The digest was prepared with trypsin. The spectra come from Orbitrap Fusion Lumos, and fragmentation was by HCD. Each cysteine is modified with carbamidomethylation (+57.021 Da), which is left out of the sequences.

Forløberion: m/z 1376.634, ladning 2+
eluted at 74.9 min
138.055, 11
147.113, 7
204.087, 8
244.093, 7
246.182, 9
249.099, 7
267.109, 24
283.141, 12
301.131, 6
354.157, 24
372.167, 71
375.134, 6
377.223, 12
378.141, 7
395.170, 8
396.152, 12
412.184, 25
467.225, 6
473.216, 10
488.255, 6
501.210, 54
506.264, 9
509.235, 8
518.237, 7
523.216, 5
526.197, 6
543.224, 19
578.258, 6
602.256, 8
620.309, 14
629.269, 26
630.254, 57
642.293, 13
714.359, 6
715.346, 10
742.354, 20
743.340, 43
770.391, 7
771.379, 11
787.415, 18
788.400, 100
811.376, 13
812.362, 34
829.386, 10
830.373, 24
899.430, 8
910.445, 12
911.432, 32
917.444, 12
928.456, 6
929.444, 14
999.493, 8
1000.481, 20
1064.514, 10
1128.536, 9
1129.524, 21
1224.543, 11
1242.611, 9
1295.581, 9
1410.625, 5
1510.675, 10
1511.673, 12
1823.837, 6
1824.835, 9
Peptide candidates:
1) AYHEQ[Deamidated]LSVAEITNACFEPANQ[Deamidated]MVK (tentative)
2) AYHEQLSVAEITNACFEPANQ[Deamidated]MVK via the M+1 peak (speculative)
3) AYHEQLSVAEITN[Deamidated]ACFEPANQ[Deamidated]MVK (speculative)
Neutral mass: 2751.253 Da
Fragment annotation, taking the likeliest candidate:
mz,ion
147.11,y1
246.18,y2
377.22,y3
506.26,y4
620.31,y5
788.40,y7
917.44,y8
1064.51,y9
1224.54,y10
1295.58,y11
1510.68,y13
1823.84,y16
372.17,b3
501.21,b4
630.25,b5
743.34,b6
830.37,b7
929.44,b8
1000.48,b9
1129.52,b10
1242.61,b11
488.26,y4-18
771.38,y7-17
899.43,y8-18
354.16,b3-18
812.36,b7-18
911.43,b8-18
473.22,a4
602.26,a5
715.35,a6
244.09,int NQ[Deamidated]
249.10,int HE-18
267.11,int HE
283.14,int PAN
301.13,int YH
375.13,int NQ[Deamidated]M
378.14,int HEQ[Deamidated]-18
396.15,int HEQ[Deamidated]
412.18,int EPAN
509.24,int HEQ[Deamidated]L
543.22,int PANQ[Deamidated]M
642.29,int PANQ[Deamidated]MV
1511.67,y13+i
1824.84,y16+i